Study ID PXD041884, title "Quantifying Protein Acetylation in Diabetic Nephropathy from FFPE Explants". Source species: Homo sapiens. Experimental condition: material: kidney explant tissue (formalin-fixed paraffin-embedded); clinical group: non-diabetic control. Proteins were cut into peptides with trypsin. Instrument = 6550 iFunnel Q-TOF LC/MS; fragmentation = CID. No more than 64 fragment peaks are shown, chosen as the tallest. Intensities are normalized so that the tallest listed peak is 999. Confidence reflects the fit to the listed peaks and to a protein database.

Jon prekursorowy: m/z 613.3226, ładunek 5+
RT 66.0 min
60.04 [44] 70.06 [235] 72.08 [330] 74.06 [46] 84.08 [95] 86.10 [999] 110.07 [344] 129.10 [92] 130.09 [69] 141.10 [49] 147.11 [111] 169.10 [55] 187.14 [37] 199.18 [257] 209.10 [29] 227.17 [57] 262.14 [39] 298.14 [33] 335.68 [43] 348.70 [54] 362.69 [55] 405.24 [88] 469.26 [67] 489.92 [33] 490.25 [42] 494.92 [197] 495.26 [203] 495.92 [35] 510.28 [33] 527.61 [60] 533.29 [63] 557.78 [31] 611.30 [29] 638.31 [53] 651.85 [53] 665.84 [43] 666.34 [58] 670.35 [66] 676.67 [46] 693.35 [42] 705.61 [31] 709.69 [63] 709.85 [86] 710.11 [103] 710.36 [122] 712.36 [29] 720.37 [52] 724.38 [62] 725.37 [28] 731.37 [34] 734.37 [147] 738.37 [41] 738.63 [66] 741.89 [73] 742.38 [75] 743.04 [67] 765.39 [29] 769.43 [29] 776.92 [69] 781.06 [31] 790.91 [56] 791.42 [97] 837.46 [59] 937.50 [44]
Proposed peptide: no peptide assigned